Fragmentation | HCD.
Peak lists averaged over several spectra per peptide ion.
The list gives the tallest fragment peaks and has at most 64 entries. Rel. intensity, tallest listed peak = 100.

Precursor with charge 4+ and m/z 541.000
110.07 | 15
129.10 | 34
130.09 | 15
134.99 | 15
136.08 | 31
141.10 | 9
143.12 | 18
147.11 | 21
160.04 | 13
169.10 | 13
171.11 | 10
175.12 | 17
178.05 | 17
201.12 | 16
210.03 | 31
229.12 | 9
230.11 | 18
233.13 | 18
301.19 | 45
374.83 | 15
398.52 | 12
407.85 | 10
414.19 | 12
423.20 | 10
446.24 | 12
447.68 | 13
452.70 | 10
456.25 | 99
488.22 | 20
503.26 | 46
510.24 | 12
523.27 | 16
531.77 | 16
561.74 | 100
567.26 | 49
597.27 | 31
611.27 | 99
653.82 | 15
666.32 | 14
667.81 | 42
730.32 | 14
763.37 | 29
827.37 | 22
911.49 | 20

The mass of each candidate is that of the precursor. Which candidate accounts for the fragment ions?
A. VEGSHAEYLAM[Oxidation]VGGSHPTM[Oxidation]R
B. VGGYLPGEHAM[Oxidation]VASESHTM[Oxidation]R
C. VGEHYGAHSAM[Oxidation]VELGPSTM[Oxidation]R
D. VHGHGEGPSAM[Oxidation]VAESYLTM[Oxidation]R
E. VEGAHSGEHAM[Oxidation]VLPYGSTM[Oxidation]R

E. Matched b and y ion counts: 4 for A, 2 for B, 4 for C, 3 for D and 15 for E.

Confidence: confident, 99%
Peak annotations:
110.07	imm(H)
136.08	imm(Y)
175.12	y1
201.12	a2
229.12	b2
374.83	b11 3+
407.85	b12 3+
414.19	y7 2+
423.20	y3
446.24	y4-CH4SO
452.70	b9 2+
488.22	b10 2+
503.26	y5-CH4SO
510.24	y4
561.74	b11 2+
567.26	y5
611.27	b12 2+
666.32	y6-CH4SO
667.81	b13 2+
730.32	y6
763.37	y7-CH4SO
827.37	y7